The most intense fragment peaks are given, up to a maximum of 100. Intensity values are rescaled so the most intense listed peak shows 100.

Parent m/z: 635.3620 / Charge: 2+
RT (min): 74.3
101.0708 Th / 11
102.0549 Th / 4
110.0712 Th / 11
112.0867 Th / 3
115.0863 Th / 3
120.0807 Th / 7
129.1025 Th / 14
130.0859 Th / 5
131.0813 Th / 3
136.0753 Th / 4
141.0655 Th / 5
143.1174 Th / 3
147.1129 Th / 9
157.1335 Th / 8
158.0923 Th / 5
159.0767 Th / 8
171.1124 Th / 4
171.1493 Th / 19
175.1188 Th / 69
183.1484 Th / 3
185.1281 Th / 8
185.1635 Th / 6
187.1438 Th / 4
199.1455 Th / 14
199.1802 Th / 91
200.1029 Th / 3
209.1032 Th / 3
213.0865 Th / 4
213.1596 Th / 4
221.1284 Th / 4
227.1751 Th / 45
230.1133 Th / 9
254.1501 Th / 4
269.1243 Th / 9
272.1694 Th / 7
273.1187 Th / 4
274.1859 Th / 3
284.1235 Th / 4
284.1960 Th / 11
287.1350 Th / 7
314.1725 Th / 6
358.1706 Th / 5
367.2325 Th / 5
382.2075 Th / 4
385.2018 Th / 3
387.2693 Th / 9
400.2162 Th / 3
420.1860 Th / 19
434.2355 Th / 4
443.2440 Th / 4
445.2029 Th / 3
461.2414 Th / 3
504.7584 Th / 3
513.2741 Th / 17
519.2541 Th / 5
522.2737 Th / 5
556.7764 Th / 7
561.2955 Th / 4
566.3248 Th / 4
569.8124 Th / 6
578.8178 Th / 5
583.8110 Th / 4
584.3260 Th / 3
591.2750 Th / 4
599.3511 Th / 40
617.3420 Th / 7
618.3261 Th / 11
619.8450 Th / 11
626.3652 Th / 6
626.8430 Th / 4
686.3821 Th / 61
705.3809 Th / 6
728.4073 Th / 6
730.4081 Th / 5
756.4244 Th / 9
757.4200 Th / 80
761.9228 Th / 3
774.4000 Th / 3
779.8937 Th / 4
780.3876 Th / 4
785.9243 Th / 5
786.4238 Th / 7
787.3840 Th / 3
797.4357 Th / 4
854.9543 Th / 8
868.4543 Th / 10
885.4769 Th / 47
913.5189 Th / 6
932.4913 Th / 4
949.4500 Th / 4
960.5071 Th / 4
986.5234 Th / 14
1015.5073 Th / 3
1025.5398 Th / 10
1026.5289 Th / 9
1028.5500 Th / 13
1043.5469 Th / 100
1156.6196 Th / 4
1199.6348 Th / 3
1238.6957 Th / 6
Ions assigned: {"175.12": "y1+", "274.19": "y2+", "387.27": "y3+", "599.35": "y5+", "686.38": "y6+", "757.42": "y7+", "885.48": "y8+", "443.24": "y8++", "986.52": "y9+", "1043.55": "y10+", "522.27": "y10++", "1156.62": "y11+", "578.82": "y11++", "227.18": "b2+", "284.20": "b3+", "158.09": "y1-NH3+", "868.45": "y8-NH3+", "434.24": "y8-H2O++", "1025.54": "y10-H2O+", "1026.53": "y10-NH3+", "513.27": "y10-H2O++", "569.81": "y11-H2O++", "367.23": "b4-H2O+", "566.32": "b6-H2O+", "199.18": "a2+", "626.84": "prec-NH3++", "131.08": "internal GT-CO", "141.07": "internal GT-H2O", "143.12": "internal LG-CO", "159.08": "internal GT", "171.11": "internal LG", "185.16": "internal LV-CO", "200.10": "internal QA", "213.09": "internal PD", "213.16": "internal LV", "230.11": "internal TQ", "269.12": "internal GTQ-H2O", "287.14": "internal GTQ", "358.17": "internal GTQA", "400.22": "internal LGTQ", "101.07": "imm Q", "112.09": "imm R-NH3"}
Sequence: LLGTQASPDLVR
Match probability: 65%
Runners-up: ILGTQASPDLVR (confidence 35%)
The sequence fits with Ile and with Leu.
Precursor neutral mass: 1268.709 Da
Apparently also in the isolation window: VVDALGNPIDGKGPINATR (3+, m/z 636.35): b2+ 199.15, b3+ 314.17, y7+ 728.41, y9+ 913.52, y10+ 1028.55

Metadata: Proteolytic enzyme: trypsin. Instrument: Orbitrap Exploris 480; fragmentation: HCD.